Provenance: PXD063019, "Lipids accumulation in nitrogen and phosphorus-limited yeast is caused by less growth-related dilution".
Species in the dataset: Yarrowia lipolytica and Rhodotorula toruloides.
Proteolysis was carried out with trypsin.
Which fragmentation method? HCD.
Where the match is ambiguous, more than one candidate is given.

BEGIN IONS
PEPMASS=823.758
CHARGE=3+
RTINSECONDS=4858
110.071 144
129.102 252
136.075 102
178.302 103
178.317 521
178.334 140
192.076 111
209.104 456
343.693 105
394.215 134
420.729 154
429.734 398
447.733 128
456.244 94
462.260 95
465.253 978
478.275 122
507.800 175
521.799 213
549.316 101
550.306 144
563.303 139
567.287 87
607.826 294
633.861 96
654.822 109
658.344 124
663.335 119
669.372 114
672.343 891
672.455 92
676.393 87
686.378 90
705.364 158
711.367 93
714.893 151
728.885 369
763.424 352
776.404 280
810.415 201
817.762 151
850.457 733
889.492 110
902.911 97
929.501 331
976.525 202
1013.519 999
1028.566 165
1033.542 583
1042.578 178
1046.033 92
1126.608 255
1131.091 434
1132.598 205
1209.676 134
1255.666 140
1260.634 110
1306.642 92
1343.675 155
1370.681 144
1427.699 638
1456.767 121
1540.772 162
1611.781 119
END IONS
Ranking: {"AHGLVAHTAAIGDELYSSLTDLSK": "99%"}
Modifications: none
Calculated monoisotopic mass: 2468.2547 Da
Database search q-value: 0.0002
Precursor neutral mass: 2468.252 Da
Explained peaks: y4 = 462.260 | y5 = 563.303 | y6 = 676.393 | y7 = 763.424 | y8 = 850.457 | y9 = 1013.519 | y10 = 1126.608 | y11 = 1255.666 | y12 = 1370.681 | y13 = 1427.699 | y14 = 1540.772 | y20^2 = 1046.033 | y22^2 = 1131.091 | b2 = 209.104 | b5 = 478.275 | b6 = 549.316 | b7 = 686.378 | b7^2 = 343.693 | b8^2 = 394.215 | b9^2 = 429.734 | b10 = 929.501 | b10^2 = 465.253 | b11 = 1042.578 | b11^2 = 521.799 | b12^2 = 550.306 | b13^2 = 607.826 | b14 = 1343.675 | b14^2 = 672.343 | b15 = 1456.767 | b15^2 = 728.885 | b16^2 = 810.415 | y1-18 = 129.102 | b9-18^2 = 420.729 | b10-18^2 = 456.244 | b14-18^2 = 663.335 | precursor-18^3 = 817.762 | imm H = 110.071 | imm Y = 136.075